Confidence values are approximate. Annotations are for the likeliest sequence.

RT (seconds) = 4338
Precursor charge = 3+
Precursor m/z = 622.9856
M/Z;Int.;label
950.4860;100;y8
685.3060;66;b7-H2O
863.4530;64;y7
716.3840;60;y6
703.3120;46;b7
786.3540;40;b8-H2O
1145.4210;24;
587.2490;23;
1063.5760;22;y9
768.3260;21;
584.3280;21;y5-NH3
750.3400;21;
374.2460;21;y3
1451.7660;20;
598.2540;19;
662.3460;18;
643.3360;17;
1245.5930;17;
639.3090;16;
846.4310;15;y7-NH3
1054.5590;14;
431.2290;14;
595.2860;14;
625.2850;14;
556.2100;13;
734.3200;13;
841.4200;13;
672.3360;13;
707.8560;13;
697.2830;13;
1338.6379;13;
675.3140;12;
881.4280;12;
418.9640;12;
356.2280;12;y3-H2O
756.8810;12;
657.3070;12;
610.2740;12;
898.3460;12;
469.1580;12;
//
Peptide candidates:
  TGQSESITISFDQVLNK, 90%
PTMs: none
Formula: C80H131N21O30
Explained intensity: 52%
Backbone bonds with an ion: 6 of 16
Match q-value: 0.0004
Measured neutral mass: 1865.935 Da
Stretches of unproven order: T1-I7, D12-V14, L15-K17

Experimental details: Digested with trypsin. Data acquired on timsTOF Pro.